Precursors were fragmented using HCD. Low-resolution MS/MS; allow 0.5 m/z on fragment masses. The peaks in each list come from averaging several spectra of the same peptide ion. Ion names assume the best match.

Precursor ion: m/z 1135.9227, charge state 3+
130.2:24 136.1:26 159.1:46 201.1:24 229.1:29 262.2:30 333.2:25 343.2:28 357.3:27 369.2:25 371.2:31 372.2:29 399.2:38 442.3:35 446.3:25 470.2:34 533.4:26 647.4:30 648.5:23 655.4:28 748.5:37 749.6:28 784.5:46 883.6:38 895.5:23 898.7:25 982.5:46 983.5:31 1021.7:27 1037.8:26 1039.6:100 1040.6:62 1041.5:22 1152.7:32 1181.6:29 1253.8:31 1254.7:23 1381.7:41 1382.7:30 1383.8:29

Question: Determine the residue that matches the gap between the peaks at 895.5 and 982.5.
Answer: The match is serine (S): gap 87.0, residue mass 87.0.

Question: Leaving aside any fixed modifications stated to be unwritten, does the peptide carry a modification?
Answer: No, nothing to report.

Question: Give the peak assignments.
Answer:
ion	m/z
y2 +DK	262.2
y3 +A	333.2
y4 +L	446.3
y5 +S	533.4
y7 +GG	647.4
y8 +T	748.5
y9 +F	895.5
y10 +S	982.5
y11 +G	1039.6
y12 +L	1152.7
y13 +T	1253.8
y15 +GA	1381.7
b2 +DL	229.1
b4 +GI	399.2
b5 +A	470.2
b7^2+ +EN	357.3
b8 +A	784.5
b9 +V	883.6
b12 +LQG	1181.6
y1-17	130.2
a2	201.1
a5 or b9^2+	442.3
Imm-W	159.1
y10 isotope	983.5
y11 isotope	1040.6
y13 isotope	1254.7
y15 isotope	1382.7

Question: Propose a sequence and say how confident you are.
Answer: DLGIAENAVLQGWVVSTSLAGATLGSFTGGSLADK - 99%

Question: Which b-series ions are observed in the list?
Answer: b2, b4, b5, b7, b8, b9 and b12.